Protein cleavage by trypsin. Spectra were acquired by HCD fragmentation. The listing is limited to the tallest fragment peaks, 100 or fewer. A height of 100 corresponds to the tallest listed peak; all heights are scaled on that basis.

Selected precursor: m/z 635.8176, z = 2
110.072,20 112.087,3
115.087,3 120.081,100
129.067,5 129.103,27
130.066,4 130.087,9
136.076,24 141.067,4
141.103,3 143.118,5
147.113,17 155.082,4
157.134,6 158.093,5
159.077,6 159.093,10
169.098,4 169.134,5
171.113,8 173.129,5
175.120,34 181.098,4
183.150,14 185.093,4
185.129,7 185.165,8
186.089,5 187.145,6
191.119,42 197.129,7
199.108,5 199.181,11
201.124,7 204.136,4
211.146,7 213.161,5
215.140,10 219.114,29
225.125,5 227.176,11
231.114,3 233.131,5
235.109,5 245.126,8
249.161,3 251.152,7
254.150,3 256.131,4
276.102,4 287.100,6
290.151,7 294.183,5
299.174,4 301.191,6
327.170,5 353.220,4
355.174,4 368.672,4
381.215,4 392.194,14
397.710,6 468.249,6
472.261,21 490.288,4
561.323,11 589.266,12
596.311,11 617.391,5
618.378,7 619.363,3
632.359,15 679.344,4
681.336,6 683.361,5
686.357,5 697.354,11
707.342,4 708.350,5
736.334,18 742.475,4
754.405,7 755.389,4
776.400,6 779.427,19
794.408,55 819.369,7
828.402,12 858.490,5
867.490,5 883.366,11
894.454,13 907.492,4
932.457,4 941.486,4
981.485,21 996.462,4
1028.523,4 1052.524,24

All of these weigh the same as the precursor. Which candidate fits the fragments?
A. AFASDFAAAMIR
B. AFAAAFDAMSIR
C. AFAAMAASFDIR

A - AFASDFAAAMIR. b and y ions with a match: 10 for A, 5 for B and 5 for C.

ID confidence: very strong
Matched peaks: y1 at 175.120; y4 at 490.288; y5 at 561.323; y6 at 632.359; y7 at 779.427; y8 at 894.454; y9 at 981.485; y10 at 1052.524; b2 at 219.114; b3 at 290.151; y1-NH3 at 158.093; a2 at 191.119; immonium R-NH3 at 112.087; immonium F at 120.081
Probably mixed in: LAM(+15.99)QEFM(+15.99)ILPTGASSFK, charge 3, m/z 634.98; its peaks: y1 at 147.113; b2 at 185.129; y2 at 294.183; y3 at 381.215; y4 at 468.249; b5 at 589.266; y6 at 596.311; y7 at 697.354; b6 at 736.334; y8 at 794.408; y9 at 907.492; b8 at 996.462